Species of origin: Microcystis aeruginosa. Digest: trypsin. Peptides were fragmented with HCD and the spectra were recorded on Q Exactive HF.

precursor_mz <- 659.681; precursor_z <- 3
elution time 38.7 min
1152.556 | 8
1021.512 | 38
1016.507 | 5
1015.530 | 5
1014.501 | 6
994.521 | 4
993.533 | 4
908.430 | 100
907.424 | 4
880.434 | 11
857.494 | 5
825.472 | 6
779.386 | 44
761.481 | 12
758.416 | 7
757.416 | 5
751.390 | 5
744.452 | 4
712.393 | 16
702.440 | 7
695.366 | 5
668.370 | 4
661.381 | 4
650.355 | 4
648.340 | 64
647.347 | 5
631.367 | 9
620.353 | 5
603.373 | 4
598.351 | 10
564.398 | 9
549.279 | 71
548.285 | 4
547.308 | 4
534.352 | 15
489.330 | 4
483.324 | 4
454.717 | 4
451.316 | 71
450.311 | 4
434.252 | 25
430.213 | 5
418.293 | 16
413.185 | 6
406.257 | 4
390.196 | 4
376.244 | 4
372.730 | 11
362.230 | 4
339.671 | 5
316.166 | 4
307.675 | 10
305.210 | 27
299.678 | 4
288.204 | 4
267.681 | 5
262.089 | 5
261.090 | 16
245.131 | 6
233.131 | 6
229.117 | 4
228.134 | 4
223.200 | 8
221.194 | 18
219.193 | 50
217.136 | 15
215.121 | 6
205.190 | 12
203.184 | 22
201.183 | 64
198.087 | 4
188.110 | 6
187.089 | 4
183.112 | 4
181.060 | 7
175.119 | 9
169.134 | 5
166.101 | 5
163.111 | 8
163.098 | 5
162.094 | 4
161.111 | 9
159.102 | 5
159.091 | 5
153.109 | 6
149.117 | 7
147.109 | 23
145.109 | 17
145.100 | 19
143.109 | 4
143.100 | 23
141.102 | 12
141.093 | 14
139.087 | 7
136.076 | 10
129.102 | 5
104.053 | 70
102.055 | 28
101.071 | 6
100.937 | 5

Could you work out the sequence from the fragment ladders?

The precursor, m/z 659.681 with charge state 3+, has neutral mass 1976.021 Da.

The y series goes from the C-terminus, and its starting value is water plus a proton (19.018):
y1 451.316: +432.298 = K(+304.21)
y2 598.351: +147.035 = M(+15.99)
y3 712.393: +114.042 = N
y4 825.472: +113.079 = L/I
Difference between MH+ and the last y ion: 1151.56 = an unread stretch

b ions, from the N-terminus, starting at a proton (1.007):
b1 434.252: +433.245 = E with the terminal +304.21
b2 549.279: +115.027 = D
b4 779.386: +230.107 = a gap that may be E + T, or M + V (this step gives no order)
b5 908.430: +129.044 = E
b6 1021.512: +113.082 = L/I
b7 1152.556: +131.044 = M

Together the steps give (+304.21)-ED[230.107 Da]ELMLNM(+15.99)K(+304.21), with each open stretch written as its mass. L stands for leucine or isoleucine, which have the same mass.

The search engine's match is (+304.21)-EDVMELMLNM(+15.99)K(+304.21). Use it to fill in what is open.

The gap of 230.107 is VM, calculated 230.109.
Its calculated mass is 1976.024 Da, and the precursor gives 1976.021.

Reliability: near certain
Ions assigned: [(451.316, "y1"), (598.351, "y2"), (299.678, "y2^2"), (712.393, "y3"), (825.472, "y4"), (434.252, "b1"), (549.279, "b2"), (779.386, "b4"), (908.430, "b5"), (1021.512, "b6"), (1152.556, "b7"), (534.352, "y2-64"), (267.681, "y2-64^2"), (695.366, "y3-17"), (761.481, "y4-64"), (406.257, "a1"), (620.353, "a3"), (751.390, "a4"), (880.434, "a5"), (217.136, "int LM-28"), (228.134, "int LN"), (245.131, "int LM"), (261.090, "int ME"), (102.055, "Imm-E"), (104.053, "Imm-M"), (305.210, "whole tag")]